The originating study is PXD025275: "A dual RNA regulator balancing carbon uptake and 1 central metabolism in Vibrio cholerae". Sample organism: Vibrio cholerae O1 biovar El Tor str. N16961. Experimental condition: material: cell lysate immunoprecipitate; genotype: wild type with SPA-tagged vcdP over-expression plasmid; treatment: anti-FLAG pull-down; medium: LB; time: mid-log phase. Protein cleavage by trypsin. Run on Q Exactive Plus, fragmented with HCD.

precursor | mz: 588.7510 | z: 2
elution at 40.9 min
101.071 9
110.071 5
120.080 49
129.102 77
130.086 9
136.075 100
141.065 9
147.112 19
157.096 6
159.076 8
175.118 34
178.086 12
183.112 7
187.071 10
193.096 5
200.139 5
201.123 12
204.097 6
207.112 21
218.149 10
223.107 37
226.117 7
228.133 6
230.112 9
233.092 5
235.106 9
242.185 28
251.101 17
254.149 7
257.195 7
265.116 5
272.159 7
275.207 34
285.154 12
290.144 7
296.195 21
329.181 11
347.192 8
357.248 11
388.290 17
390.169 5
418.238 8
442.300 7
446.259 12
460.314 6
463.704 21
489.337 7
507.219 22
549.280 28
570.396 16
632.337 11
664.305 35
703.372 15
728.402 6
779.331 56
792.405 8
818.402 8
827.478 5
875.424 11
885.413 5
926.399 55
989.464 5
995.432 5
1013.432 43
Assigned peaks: 175.118 y1; 290.144 y2; 418.238 y3; 549.280 y4; 664.305 y5; 779.331 y6; 390.169 y6++; 926.399 y7; 463.704 y7++; 1013.432 y8; 507.219 y8++; 251.101 b2; 233.092 b2-H2O; 223.107 a2; 207.112 internal-SF-CO; 235.106 internal-SF; 120.080 immonium F; 136.075 immonium Y
Best match: YSFDDMKDR, 0.99
Modifications: none
Formula: C50H73N13O18S
Precursor mass error: -3.6 ppm
Intensity explained: 51%
Backbone bonds with an ion: 8 of 8
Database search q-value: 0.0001
Source protein: Membrane protein insertase YidC (yidC, Q9KVY4)
Location: 231-239
Order taken from the database: none